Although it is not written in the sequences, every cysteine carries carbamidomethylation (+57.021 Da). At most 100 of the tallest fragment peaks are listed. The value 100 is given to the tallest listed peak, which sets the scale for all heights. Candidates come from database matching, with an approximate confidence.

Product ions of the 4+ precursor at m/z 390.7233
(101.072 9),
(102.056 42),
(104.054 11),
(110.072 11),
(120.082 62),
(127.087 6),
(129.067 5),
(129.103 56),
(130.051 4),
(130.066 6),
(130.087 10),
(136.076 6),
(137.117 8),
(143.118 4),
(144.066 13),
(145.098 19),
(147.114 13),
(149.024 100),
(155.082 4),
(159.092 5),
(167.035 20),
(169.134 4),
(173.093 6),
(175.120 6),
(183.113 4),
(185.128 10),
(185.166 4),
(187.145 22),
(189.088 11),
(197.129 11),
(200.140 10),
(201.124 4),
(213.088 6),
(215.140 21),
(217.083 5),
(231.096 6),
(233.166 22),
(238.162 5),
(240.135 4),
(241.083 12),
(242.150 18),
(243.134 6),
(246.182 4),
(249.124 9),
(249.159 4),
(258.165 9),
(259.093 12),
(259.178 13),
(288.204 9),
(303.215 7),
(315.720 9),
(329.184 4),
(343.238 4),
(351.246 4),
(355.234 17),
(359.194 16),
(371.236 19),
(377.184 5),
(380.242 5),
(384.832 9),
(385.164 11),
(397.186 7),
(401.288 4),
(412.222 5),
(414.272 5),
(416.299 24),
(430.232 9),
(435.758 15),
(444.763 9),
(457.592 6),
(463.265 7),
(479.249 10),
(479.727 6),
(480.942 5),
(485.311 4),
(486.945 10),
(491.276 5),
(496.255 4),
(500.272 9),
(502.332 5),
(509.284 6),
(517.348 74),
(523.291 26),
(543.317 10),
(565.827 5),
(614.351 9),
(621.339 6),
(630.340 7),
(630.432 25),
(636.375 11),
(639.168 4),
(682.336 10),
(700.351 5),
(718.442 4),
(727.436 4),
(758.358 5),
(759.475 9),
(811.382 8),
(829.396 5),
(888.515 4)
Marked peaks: y1 147.114; y2 303.215; y3 416.299; y4 517.348; y4 2+ 259.178; y5 630.432; y5 2+ 315.720; y6 759.475; y6 2+ 380.242; y7 888.515; y7 2+ 444.763; y8 2+ 509.284; y9 2+ 565.827; y11 3+ 463.265; y12 3+ 486.945; b2 173.093; b4 430.232; b5 543.317; y1-H2O 129.103; y1-NH3 130.087; y3-NH3 2+ 200.140; y6-H2O 2+ 371.236; y7-H2O 2+ 435.758; y10-H2O 2+ 621.339; b2-H2O 155.082; b4-H2O 412.222; a2 145.098; int AKE 329.184; int KELE 500.272; immonium E 102.056
Interpretation: TAKELEEEITLRK
Probability: 99%
Monoisotopic mass: 1558.8566 Da
Precursor mass error: +4.8 ppm
Cleavages seen: 11 of 12
Organism: Homo sapiens
Order taken from the database: K3-E4

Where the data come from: Species sampled: Homo sapiens. Experimental condition: extract: whole proteome; method: triplex SILAC (light/medium/heavy), basic reversed-phase fractionation, Q Exactive; silac mix: light DMSO, medium lenalidomide 1 uM, heavy lenalidomide 10 uM; fraction: 14. The digest was prepared with trypsin. The spectra were recorded with HCD fragmentation.